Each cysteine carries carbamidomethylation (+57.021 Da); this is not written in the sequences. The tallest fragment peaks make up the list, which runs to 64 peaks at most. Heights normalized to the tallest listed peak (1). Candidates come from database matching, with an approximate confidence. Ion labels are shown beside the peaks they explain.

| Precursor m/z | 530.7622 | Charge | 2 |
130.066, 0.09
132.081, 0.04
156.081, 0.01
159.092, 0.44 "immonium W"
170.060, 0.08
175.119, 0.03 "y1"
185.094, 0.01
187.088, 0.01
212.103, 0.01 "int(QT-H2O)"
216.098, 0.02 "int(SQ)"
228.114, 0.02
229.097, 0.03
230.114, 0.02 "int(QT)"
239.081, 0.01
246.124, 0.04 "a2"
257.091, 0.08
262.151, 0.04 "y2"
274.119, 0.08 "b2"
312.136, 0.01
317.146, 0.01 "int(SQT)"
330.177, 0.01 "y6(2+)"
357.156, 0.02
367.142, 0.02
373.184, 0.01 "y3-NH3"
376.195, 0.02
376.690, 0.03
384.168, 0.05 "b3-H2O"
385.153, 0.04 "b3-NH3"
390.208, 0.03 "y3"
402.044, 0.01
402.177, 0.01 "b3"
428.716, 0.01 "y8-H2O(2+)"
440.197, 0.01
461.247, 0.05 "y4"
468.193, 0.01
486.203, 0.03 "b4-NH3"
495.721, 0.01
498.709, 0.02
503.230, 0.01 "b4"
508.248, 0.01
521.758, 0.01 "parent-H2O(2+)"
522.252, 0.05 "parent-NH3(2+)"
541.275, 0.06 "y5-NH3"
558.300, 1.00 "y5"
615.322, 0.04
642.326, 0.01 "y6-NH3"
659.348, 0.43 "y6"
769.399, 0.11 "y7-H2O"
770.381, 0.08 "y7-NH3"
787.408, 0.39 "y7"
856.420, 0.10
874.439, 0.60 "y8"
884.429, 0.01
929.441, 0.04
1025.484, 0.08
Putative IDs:
- WSQTPAQSR | very high
Modifications: none
Precursor mass error: +0.1 ppm
Matched intensity: 82%
Bonds covered: 8 of 8
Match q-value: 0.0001
Organism: Trichoplusia ni
Precursor neutral mass: 1059.510 Da

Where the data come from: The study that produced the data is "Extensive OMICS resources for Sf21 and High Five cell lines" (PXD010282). The study covers Spodoptera frugiperda and Trichoplusia ni. Experimental condition: strain: High Five; material: cells; extract: tryptic peptides, high pH reversed-phase prefractionated; method: MaxQuant Andromeda peak list, HCD FTMS. The digest was prepared with trypsin. Where isotope peaks gave a fragment's charge, it was converted to its singly charged m/z.